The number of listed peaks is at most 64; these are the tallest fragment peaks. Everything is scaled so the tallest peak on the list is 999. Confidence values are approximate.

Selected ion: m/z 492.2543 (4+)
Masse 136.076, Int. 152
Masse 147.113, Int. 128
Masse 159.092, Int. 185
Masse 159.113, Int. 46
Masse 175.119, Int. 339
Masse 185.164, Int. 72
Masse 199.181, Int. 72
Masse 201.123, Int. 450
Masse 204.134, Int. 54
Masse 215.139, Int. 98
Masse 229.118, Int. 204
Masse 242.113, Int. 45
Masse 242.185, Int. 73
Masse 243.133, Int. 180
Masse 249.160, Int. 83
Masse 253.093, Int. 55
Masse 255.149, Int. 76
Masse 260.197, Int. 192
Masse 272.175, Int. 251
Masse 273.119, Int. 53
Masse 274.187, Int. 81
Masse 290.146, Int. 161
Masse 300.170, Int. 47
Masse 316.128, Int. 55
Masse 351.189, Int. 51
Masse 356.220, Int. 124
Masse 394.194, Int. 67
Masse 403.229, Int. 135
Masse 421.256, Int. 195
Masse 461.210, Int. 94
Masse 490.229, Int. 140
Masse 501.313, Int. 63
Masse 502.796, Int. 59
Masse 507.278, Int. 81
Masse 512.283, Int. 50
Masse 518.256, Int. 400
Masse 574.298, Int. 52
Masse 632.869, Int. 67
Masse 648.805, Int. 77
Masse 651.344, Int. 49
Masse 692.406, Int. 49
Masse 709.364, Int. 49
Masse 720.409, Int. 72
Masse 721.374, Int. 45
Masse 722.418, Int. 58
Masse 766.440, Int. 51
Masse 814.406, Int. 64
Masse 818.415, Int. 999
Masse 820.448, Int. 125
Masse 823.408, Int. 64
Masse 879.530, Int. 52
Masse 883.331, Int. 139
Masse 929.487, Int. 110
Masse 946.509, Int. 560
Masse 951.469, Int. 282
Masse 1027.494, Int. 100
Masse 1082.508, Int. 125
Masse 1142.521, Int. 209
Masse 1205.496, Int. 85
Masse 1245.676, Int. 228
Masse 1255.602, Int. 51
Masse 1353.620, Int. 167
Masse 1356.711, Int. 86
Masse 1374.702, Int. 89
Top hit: LELLNQLDGFSSHHDIK (prob. 90%)
Modified residues: none; Elemental formula: C87H136N24O28; Calculated monoisotopic mass: 1964.9956 Da; Error: -3.8 ppm; Matched intensity: 15%; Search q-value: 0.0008; Source protein: AAA+ ATPase domain-containing protein (NEMVEDRAFT_v1g244951, A7SFP4); Location: 300-316; Organism: Nematostella vectensis; Measured neutral mass: 1964.988 Da; Stretches of unproven order: L1-E2, L4-Q6, G9-F10, S11-H13, H14-D15
Fragment assignments: 147.113: y1; 260.197: y2; 512.283: y4; 823.408: y7; 1027.494: y9; 1142.521: y10; 1255.602: y11; 243.133: b2; 356.220: b3; 242.185: y2-H2O; 215.139: a2

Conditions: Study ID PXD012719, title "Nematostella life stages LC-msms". Taxon: Nematostella vectensis. The proteins underwent trypsin digestion. Acquisition was done on Q Exactive. The peak lists were processed by MaxQuant, which moves fragments of known charge to their 1+ m/z.